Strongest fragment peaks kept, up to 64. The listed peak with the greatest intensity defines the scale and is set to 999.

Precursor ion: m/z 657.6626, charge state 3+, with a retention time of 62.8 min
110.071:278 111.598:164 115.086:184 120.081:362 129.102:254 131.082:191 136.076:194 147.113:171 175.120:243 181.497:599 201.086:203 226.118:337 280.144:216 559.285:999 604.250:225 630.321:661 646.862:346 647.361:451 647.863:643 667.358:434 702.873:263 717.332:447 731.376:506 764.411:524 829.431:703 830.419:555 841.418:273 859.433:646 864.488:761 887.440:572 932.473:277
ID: FHGDFLLGPQQTAPEASR [confident]
Modified residues: none
Precursor mass error: +0.7 ppm
Intensity explained: 51%
Backbone bonds with an ion: 9 of 17
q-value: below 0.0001
Observed mass: 1969.966 Da
Peak labels: {"559.285": "y5", "630.321": "y6", "859.433": "y8", "887.440": "b8", "830.419": "b7", "731.376": "y7", "717.332": "b6", "120.081": "immonium F", "226.118": "int. PQ", "110.071": "immonium H", "841.418": "y8-H2O", "175.120": "y1", "604.250": "b5", "280.144": "y5^2+", "201.086": "int. EA"}

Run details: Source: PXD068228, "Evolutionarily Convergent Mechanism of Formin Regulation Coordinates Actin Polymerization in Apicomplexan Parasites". This one is from Toxoplasma gondii ME49. Digestion of the proteins employed trypsin. The experiment used Orbitrap Eclipse as its mass spectrometer.